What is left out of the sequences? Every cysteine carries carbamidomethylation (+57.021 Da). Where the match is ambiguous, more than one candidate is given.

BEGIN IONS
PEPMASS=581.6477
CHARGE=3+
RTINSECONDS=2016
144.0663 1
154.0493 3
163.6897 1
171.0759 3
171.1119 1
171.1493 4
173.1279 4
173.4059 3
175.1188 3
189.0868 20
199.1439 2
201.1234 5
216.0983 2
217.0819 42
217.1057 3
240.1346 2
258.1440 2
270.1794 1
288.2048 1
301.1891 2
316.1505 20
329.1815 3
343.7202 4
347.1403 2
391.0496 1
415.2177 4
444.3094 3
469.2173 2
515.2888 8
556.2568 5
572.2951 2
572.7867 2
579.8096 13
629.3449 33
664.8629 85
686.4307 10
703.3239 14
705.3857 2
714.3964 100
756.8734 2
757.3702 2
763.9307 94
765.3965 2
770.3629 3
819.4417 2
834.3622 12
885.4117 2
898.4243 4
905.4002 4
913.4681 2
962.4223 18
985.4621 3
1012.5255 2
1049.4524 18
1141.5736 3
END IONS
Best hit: SEVVAVEVEDLEIRR 99%
Mods: none | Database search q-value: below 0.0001 | From protein: Sulfate/thiosulfate import ATP-binding protein CysA (cysA1, A0A0D8FWU0) | Location: 2-16 | Order taken from the database: S1-E2, V8-D10, L11-R14
Peak assignments: 175.1188 is y1; 686.4307 is y5; 343.7202 is y5++; 515.2888 is y8++; 579.8096 is y9++; 629.3449 is y10++; 664.8629 is y11++; 714.3964 is y12++; 763.9307 is y13++; 217.0819 is b2; 316.1505 is b3; 415.2177 is b4; 913.4681 is y7-NH3; 705.3857 is y12-H2O++; 819.4417 is y14-H2O++; 189.0868 is a2; 171.1119 is internal-VA; 171.1493 is internal-VV-CO; 199.1439 is internal-VV; 270.1794 is internal-VVA
Probably mixed in: ISGAMFSM[Oxidation]FR [z=2] - 201.1234 is b2; 258.1440 is b3; 329.1815 is b4; 556.2568 is y4; 703.3239 is y5; 834.3622 is y6; 905.4002 is y7; 962.4223 is y8; 1049.4524 is y9

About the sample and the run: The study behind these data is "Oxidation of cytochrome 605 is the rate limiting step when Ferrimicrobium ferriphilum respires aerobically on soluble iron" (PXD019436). The specimen is from Ferrimicrobium acidiphilum DSM 19497. The sample: strain: DSM 19497; material: cells. Enzymatic digestion was performed using trypsin. How were the spectra acquired? On Orbitrap Fusion, using HCD.